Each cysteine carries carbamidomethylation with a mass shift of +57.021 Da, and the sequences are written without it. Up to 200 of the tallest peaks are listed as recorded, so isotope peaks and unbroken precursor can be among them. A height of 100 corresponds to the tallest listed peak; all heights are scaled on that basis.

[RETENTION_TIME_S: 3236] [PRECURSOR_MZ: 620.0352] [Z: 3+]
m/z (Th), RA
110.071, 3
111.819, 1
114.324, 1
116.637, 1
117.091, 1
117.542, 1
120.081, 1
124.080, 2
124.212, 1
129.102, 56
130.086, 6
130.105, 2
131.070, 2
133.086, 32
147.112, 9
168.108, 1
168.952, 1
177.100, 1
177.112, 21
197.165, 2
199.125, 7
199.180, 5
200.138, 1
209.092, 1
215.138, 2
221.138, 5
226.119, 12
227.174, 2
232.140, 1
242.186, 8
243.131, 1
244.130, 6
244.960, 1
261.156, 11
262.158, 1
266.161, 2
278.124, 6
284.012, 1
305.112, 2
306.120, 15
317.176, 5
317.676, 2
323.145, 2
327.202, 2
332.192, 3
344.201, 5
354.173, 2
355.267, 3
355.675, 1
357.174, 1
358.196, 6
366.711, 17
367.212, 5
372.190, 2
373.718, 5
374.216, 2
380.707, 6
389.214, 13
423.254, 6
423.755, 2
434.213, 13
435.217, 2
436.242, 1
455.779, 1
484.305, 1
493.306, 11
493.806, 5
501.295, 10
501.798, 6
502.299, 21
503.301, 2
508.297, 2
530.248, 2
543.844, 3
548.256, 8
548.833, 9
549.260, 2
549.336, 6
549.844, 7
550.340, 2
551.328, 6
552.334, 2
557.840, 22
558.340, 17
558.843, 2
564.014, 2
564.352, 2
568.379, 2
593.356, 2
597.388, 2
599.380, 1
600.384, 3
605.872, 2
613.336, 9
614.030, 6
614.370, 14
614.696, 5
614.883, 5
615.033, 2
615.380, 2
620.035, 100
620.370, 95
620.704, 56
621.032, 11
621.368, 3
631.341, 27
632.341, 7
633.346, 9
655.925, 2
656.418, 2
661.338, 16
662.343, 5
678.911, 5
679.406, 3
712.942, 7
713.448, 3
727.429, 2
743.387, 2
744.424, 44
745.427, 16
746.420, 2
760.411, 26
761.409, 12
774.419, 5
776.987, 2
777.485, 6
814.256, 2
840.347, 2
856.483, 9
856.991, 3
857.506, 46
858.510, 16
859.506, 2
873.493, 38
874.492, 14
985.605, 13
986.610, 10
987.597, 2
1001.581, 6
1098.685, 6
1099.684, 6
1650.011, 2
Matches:
  [Gln->pyro-Glu]-QGHKNIVLKLLELGANK - 99%
Modified residues: cyclisation to pyroglutamate on the N-terminus; Molecular formula: C84H144N24O23; Error: +0.1 ppm; Matched intensity: 80%; Source protein: Ankyrin repeat, SAM and basic leucine zipper domain-containing protein 1 (ASZ1, Q8WWH4); Location: 192-208; Species: Homo sapiens; Neutral mass: 1857.084 Da; Residues whose order the peaks leave open: Q1-G2
Identified fragments:
* 110.071 = immonium H
* 129.102 = y1-H2O
* 130.086 = y1-NH3
* 130.105 = y1-H2O 13C
* 147.112 = y1
* 199.180 = internal LL-CO
* 215.138 = internal LE-CO
* 227.174 = internal LL
* 242.186 = internal LK
* 243.131 = internal LE
* 244.130 = y2-NH3
* 261.156 = y2
* 262.158 = y2 13C
* 266.161 = internal HK
* 278.124 = a3
* 306.120 = b3
* 327.202 = internal NIV
* 332.192 = y3
* 355.267 = internal LKL
* 372.190 = y4-NH3
* 380.707 = b7 2+
* 389.214 = y4
* 434.213 = b4
* 435.217 = b4 13C
* 484.305 = y9-H2O 2+
* 493.306 = y9 2+
* 493.806 = y9 2+ 13C
* 501.295 = b9 2+
* 501.798 = b9 2+ 13C
* 502.299 = y5
* 503.301 = y5 13C
* 530.248 = b5-H2O
* 548.256 = b5
* 548.833 = b10-H2O 2+
* 549.260 = b5 13C
* 549.336 = b10-H2O 2+ 13C
* 549.844 = y10 2+
* 557.840 = b10 2+
* 558.340 = b10 2+ 13C
* 558.843 = b10 2+ 13C2
* 564.014 = y15 3+
* 564.352 = y15 3+ 13C
* 599.380 = y11 2+
* 605.872 = b11-NH3 2+
* 613.336 = y6-H2O
* 614.030 = prec-H2O 3+
* 614.370 = prec-H2O 3+ 13C
* 620.035 = prec 3+
* 620.370 = prec 3+ 13C
* 620.704 = prec 3+ 13C2
* 631.341 = y6
* 632.341 = y6 13C
* 633.346 = a6
* 655.925 = y12 2+
* 661.338 = b6
* 662.343 = b6 13C
* 678.911 = b12 2+
* 712.942 = y13 2+
* 713.448 = y13 2+ 13C
* 743.387 = b7-NH3
* 744.424 = y7
* 745.427 = y7 13C
* 760.411 = b7
* 761.409 = b7 13C
* 776.987 = y14 2+
* 856.483 = b16 2+
* 856.991 = b16 2+ 13C
* 857.506 = y8
* 858.510 = y8 13C
* 859.506 = y8 13C2
* 873.493 = b8
* 874.492 = b8 13C
* 985.605 = y9
* 986.610 = y9 13C
* 1001.581 = b9
* 1098.685 = y10
* 1099.684 = y10 13C

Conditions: Sample species: Homo sapiens. Digestion: trypsin. Fragmentation technique: HCD.